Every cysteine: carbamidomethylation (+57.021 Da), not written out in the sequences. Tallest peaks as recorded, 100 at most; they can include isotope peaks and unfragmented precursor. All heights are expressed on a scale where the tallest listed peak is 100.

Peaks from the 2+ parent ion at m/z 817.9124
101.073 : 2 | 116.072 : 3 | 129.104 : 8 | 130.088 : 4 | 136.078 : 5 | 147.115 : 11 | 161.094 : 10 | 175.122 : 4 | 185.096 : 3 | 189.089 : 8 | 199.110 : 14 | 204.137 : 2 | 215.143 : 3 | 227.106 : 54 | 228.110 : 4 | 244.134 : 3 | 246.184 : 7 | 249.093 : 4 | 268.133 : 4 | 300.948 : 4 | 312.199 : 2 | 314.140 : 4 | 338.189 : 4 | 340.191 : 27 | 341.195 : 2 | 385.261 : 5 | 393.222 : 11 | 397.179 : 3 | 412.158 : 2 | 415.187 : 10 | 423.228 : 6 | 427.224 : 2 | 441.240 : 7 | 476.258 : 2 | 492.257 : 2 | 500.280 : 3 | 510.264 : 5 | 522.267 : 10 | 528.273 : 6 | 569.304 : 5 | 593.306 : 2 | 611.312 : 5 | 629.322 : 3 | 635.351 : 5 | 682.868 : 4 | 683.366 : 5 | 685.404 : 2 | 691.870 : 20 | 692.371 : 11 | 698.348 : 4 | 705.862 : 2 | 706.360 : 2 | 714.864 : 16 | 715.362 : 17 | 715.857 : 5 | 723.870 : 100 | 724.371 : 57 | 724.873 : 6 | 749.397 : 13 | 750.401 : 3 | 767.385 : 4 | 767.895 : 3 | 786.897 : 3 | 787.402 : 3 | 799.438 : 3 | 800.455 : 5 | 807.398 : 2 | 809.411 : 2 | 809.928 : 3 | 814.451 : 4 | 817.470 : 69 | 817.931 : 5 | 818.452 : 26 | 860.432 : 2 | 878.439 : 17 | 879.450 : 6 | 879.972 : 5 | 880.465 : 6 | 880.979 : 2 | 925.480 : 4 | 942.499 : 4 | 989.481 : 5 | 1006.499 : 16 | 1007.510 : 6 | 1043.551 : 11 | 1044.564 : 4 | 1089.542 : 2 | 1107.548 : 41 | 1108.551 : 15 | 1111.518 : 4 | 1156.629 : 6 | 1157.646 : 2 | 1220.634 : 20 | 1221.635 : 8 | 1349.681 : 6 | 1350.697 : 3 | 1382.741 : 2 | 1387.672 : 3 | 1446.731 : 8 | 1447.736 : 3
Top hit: TSPELTQENLEM[Oxidation]VK
Probability correct: 0.99
PTMs: oxidation on M12; Precursor mass error: +14.3 ppm; Bonds covered: 13 of 13; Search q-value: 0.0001; Protein's organism: Carnobacterium maltaromaticum; Precursor neutral mass: 1633.810 Da; Stretches of unproven order: none
Peaks accounted for: [(147.115, "y1"), (246.184, "y2"), (393.222, "y3"), (522.267, "y4"), (635.351, "y5"), (749.397, "y6"), (878.439, "y7"), (1006.499, "y8"), (1107.548, "y9"), (1220.634, "y10"), (1349.681, "y11"), (1446.731, "y12"), (723.870, "y12^2"), (767.385, "y13^2"), (189.089, "b2"), (415.187, "b4"), (528.273, "b5"), (629.322, "b6"), (129.104, "y1-H2O"), (130.088, "y1-NH3"), (860.432, "y7-H2O"), (942.499, "y8-CH4SO"), (989.481, "y8-NH3"), (1043.551, "y9-CH4SO"), (1089.542, "y9-H2O"), (1156.629, "y10-CH4SO"), (1382.741, "y12-CH4SO"), (691.870, "y12-CH4SO^2"), (714.864, "y12-H2O^2"), (715.362, "y12-NH3^2"), (268.133, "b3-H2O"), (397.179, "b4-H2O"), (510.264, "b5-H2O"), (611.312, "b6-H2O"), (161.094, "a2"), (500.280, "a5"), (185.096, "int SP"), (199.110, "int PE-CO"), (215.143, "int LT"), (227.106, "int PE"), (314.140, "int SPE"), (340.191, "int PEL"), (427.224, "int SPEL"), (441.240, "int PELT"), (569.304, "int PELTQ"), (698.348, "int PELTQE"), (101.073, "Imm-Q"), (228.110, "int PE iso1"), (341.195, "int PEL iso1"), (692.371, "y12-CH4SO^2 iso1"), (715.857, "y12-NH3^2 iso1"), (724.371, "y12^2 iso1"), (724.873, "y12^2 iso2"), (750.401, "y6 iso1"), (879.450, "y7 iso1"), (1007.510, "y8 iso1"), (1108.551, "y9 iso1"), (1221.635, "y10 iso1"), (1447.736, "y12 iso1")]

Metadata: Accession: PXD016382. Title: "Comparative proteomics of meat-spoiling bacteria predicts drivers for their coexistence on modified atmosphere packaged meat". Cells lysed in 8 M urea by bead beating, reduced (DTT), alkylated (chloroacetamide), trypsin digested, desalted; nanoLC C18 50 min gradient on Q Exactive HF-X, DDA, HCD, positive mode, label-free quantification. Sample details: material: bacterial cells; medium: meat simulation medium; time: exponential growth phase. Enzyme: trypsin. Instrument and fragmentation method: Q Exactive HF-X, HCD.